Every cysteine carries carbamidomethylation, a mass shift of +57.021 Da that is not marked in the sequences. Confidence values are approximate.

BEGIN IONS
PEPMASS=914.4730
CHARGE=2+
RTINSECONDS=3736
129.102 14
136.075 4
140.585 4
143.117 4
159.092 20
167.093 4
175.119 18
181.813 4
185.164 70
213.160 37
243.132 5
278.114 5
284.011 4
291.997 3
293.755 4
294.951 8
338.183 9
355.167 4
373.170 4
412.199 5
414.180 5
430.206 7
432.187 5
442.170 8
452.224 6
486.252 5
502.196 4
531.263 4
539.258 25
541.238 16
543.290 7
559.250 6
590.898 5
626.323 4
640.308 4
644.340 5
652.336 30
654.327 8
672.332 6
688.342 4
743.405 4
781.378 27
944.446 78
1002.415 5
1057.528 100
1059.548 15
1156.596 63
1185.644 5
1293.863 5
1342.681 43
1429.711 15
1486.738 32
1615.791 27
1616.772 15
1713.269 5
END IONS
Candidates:
  VLEGSWVLYELSNYR (confidence 99%)
Molecular formula: C85H126N20O25 | Precursor error: +6.1 ppm | Matched intensity: 78% | Bonds covered: 13 of 14 | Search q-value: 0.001 | Peptide ends: one end was not made by the enzyme
Marked peaks: y1 (175.119), y2 (338.183), y3 (452.224), y4 (539.258), y5 (652.336), y6 (781.378), y7 (944.446), y8 (1057.528), y9 (1156.596), y10 (1342.681), y11 (1429.711), y12 (1486.738), y13 (1615.791), b2 (213.160), b5 (486.252), b6 (672.332), b6-H2O (654.327), a2 (185.164), a6 (644.340), LE internal (243.132), NY internal (278.114), GSWV internal (430.206), imm(Y) (136.075), imm(W) (159.092)

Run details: The biological material was derived from Homo sapiens. Sample conditions: material: lens fiber cells; extract: urea-insoluble fraction; lens region: outer nucleus. Protein digestion was performed with trypsin. Run on Q Exactive, fragmented with HCD.